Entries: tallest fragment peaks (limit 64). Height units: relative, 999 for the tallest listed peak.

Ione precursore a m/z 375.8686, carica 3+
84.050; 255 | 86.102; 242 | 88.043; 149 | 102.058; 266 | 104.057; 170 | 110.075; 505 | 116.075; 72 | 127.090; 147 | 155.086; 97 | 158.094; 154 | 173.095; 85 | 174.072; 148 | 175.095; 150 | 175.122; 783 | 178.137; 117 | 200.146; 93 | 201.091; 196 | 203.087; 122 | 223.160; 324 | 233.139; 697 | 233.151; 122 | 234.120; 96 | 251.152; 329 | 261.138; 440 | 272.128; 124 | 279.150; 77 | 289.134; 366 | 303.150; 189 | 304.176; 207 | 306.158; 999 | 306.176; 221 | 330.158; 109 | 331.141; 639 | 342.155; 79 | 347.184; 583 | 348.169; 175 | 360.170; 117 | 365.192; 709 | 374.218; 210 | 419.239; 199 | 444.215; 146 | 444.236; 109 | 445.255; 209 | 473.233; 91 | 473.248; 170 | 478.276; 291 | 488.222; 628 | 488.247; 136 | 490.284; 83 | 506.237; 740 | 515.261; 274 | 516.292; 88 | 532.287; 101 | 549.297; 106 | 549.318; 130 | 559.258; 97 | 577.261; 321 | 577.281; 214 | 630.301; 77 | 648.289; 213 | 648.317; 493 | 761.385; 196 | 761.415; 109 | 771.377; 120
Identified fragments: 175.122 [y1+], 306.158 [y2+], 506.237 [y4+], 577.281 [y5+], 648.317 [y6+], 761.385 [y7+], 365.192 [b3+], 478.276 [b4+], 549.318 [b5+], 158.094 [y1-NH3+], 289.134 [y2-NH3+], 360.170 [y3-NH3+], 488.222 [y4-H2O+], 559.258 [y5-H2O+], 630.301 [y6-H2O+], 347.184 [b3-H2O+], 348.169 [b3-NH3+], 532.287 [b5-NH3+]
Best hit: NIHIAAEAMR
Conf.: 0.99
Theoretical neutral mass: 1124.5761 Da; Share of listed intensity explained: 43%; Measured neutral mass: 1124.584 Da

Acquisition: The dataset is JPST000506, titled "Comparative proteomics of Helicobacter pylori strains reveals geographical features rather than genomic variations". Sample conditions: organism: Helicobacter pylori. Peptides were generated by digestion with trypsin.